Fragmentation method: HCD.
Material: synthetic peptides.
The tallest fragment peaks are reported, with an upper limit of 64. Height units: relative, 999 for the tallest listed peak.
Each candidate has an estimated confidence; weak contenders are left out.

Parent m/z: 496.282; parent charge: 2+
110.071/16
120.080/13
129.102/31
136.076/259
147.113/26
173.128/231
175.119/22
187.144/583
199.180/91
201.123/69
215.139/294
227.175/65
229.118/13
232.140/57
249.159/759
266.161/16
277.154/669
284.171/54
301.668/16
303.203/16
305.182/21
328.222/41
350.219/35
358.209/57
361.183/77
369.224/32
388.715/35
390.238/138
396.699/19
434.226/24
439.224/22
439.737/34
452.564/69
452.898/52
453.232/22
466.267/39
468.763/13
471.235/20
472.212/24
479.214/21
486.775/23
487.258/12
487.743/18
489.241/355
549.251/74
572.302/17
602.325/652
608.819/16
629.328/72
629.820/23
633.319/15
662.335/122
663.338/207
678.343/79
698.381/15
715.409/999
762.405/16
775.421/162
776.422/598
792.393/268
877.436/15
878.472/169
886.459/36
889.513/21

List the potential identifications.
LYIIQEGR
Confidence in the match: very strong, 99%
Next best: nothing close

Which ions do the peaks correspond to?
715.409  y_6
249.159  a_2
277.154  b_2
602.325  y_5
489.241  y_4
136.076  immonium Y
878.472  y_7
390.238  b_3
199.180  internal II-CO
361.183  y_3
227.175  internal II
232.140  y_2
358.209  y_6^2
439.737  y_7^2
472.212  y_4-NH3
175.119  y_1
471.235  y_4-H2O
301.668  y_5^2
698.381  y_6-NH3
Likely also present: SLYYYGVK (2+, m/z 496.76): y_1 147.113, b_2 201.123, y_3 303.203, y_4 466.267, y_5 629.328, y_6 792.393